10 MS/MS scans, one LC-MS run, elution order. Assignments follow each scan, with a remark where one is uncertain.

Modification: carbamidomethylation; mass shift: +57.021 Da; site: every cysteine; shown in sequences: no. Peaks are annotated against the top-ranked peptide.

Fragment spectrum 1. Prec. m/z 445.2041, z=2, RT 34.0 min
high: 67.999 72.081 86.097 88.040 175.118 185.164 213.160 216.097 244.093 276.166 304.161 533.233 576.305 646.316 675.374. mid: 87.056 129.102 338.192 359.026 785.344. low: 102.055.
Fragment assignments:
Imm-L/I: 86.097
a1: 87.056
Imm-D: 88.040
Imm-E: 102.055
y1: 175.118
a2: 216.097
b2: 244.093
y2: 304.161
y4: 533.233
y5: 646.316
Possible identities: {"NELNDER": "75%"}
Neutral mass: 888.394 Da

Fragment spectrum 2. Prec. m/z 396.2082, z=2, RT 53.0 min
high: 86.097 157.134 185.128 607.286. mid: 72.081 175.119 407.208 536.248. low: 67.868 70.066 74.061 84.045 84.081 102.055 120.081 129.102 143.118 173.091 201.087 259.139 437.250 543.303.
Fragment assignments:
Imm-T: 74.061
Imm-E-18: 84.045
Imm-L/I: 86.097
Imm-E: 102.055
a2: 157.134
internal AE-28: 173.091
y1: 175.119
b2: 185.128
internal AE: 201.087
y2-17: 259.139
y3: 407.208
y4: 536.248
y5: 607.286
Possible identities: {"ALAEMTR": "80%"}
Neutral mass: 790.402 Da

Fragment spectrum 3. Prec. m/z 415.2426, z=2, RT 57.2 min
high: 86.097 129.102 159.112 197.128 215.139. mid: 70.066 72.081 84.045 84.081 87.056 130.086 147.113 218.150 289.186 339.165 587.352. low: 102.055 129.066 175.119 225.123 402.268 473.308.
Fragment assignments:
Imm-E-18: 84.045
Imm-K-17: 84.081
Imm-L/I: 86.097
Imm-N: 87.056
a1: 102.055
y1-18: 129.102
y1-17: 130.086
y1: 147.113
a2: 215.139
y2: 218.150
b2-18: 225.123
y3: 289.186
b3-18: 339.165
y4: 402.268
y5: 473.308
y6: 587.352
Possible identities: {"EINALAAK": "99%"}
Neutral mass: 828.471 Da

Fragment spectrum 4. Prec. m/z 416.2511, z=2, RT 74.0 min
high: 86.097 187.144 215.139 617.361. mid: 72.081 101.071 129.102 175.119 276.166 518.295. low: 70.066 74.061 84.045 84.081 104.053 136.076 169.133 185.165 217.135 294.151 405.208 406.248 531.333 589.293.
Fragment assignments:
Imm-V: 72.081
a1: 74.061
Imm-E-18: 84.045
Imm-L/I: 86.097
y1: 175.119
a2: 187.144
b2: 215.139
y2: 276.166
y3: 405.208
y4: 518.295
y5: 617.361
Possible identities: {"TLVIETR": "90%"}
Neutral mass: 830.488 Da

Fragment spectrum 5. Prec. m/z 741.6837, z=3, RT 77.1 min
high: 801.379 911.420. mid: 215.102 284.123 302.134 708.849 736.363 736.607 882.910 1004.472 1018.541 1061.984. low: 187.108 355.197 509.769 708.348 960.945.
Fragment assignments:
a2: 187.108
b2: 215.102
b3-18: 284.123
b3: 302.134
y13^2+: 708.348
y13^2+ isotope: 708.849
y15^2+: 801.379
y16^2+: 882.910
y17^2+: 911.420
y19^2+: 1004.472
y20^2+: 1061.984
Possible identities: {"VDSVGYGETRPVADNATEEGR as its M+1 isotope": "90%"}
Neutral mass: 2222.029 Da (M+1 peak)

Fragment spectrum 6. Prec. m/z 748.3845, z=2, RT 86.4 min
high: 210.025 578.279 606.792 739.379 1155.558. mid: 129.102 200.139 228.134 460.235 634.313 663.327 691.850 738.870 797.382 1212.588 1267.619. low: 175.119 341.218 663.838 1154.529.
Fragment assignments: -
Possible identities: none found
Neutral mass: 1494.754 Da

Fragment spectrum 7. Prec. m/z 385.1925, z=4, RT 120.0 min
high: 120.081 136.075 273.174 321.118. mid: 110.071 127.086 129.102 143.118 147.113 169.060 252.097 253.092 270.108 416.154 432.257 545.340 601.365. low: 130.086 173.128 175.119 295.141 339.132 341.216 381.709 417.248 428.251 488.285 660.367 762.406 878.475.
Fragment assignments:
Imm-H: 110.071
Imm-F: 120.081
y1-18: 129.102
y1-17: 130.086
Imm-Y: 136.075
y1: 147.113
internal DH: 253.092
y4^2+: 273.174
internal YDH: 416.154
y3: 432.257
y4: 545.340
y5: 660.367
y7: 878.475
Possible identities: {"LYDHMFADIREK": "90%"}
Neutral mass: 1536.741 Da

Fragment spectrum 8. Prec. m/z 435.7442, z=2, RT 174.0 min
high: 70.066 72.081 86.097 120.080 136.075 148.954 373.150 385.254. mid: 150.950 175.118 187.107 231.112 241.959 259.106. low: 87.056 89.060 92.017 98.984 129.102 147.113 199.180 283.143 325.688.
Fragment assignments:
Imm-P: 70.066
Imm-L/I: 86.097
Imm-N: 87.056
Imm-F: 120.080
y1: 175.118
a2: 231.112
b2: 259.106
b3: 373.150
y3: 385.254
Possible identities: {"[Gln->pyro-Glu]-QFNIPIR": "15%", "[Gln->pyro-Glu]-QFNLPIR": "15%"}
Neutral mass: 869.474 Da

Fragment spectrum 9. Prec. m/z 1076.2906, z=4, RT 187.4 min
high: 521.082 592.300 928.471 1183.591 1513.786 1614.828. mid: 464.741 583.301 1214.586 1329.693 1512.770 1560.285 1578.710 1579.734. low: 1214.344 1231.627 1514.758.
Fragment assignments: -
Possible identities: no peptide assigned
Neutral mass: 4301.133 Da

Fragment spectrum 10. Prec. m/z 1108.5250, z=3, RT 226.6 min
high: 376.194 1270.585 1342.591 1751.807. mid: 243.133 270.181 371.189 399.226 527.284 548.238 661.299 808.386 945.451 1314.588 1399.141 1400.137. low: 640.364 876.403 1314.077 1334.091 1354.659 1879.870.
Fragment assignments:
internal IE: 243.133
b3: 270.181
internal IEQ: 371.189
y3: 376.194
b4: 399.226
b5: 527.284
y5: 548.238
b6: 640.364
y7: 808.386
y15^2+: 876.403
y8: 945.451
y22^2+: 1270.585
y23^2+: 1314.077
y23^2+ isotope: 1314.588
y24-17^2+: 1334.091
y24^2+: 1342.591
y11: 1354.659
y25^2+: 1399.141
y15: 1751.807
y16: 1879.870
Possible identities: {"GVIEQIGSPGEVYDQPANDFVYHFLGDSNR": "80%", "GVIEQIGSPGEVYENPANDFVYHFLGDSNR": "5%"}
Neutral mass: 3322.553 Da

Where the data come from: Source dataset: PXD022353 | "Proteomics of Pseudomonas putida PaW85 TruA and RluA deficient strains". Source species: Pseudomonas putida KT2440. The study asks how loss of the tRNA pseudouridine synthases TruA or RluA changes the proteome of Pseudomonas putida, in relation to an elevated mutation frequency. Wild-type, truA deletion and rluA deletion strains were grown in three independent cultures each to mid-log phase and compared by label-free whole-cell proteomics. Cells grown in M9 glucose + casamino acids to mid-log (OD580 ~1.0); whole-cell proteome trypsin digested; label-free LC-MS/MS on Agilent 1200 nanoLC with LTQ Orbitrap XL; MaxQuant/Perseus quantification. The sample was digested using trypsin. The instrument in this experiment was LTQ Orbitrap XL.